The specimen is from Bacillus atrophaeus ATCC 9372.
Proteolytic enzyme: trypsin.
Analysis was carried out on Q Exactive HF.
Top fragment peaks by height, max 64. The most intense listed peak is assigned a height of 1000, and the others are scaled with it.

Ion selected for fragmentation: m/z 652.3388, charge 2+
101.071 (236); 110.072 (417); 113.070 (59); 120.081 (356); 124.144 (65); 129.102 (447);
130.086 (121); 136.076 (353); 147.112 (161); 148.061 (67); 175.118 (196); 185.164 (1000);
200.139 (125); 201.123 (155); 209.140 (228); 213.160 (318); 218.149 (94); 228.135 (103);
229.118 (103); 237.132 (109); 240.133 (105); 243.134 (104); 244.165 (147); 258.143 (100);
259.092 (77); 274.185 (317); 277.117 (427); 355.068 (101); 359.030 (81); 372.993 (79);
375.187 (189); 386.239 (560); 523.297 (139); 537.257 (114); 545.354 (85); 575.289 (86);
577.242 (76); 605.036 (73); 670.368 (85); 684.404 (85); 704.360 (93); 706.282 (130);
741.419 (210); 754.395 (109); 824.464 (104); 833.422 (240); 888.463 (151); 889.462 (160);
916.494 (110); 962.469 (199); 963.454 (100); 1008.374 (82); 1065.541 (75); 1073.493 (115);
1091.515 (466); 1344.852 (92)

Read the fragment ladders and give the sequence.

Precursor (2+) at m/z 652.3388: neutral mass 1302.663 Da.

Beginning at water plus a proton (19.018), read the y ions from the C-terminus:
y1 147.112: +128.094 = K
y2 218.149: +71.037 = A
y4 386.239: +168.090 = a mass that would fit A + P
y5 523.297: +137.058 = H
y6 670.368: +147.071 = F
y7 833.422: +163.054 = Y
y8 962.469: +129.047 = E
y9 1091.515: +129.046 = E
End of the y ladder to MH+: 212.16 = a mass that would fit L/I + V

Putting the steps together: <gap 212.16>EEYFH<gap 168.090>AK. This is not a full sequence.

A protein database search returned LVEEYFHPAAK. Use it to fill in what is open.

212.16: LV, 212.152 by calculation
168.090: PA, 168.090 by calculation
The peptide's calculated mass is 1302.661 Da.

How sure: secure, 99%
Assigned peaks:
ion	m/z
H immonium	110.072
F immonium	120.081
y1-H2O	129.102
y1-NH3	130.086
Y immonium	136.076
y1	147.112
a2	185.164
y2-H2O	200.139
y2-NH3	201.123
b2	213.160
y2	218.149
VE internal	229.118
PAA internal	240.133
EE internal	259.092
y4	386.239
y5	523.297
y9-H2O++	537.257
EYFH internal	577.242
y6	670.368
y7	833.422
y8	962.469
y9-H2O	1073.493
y9	1091.515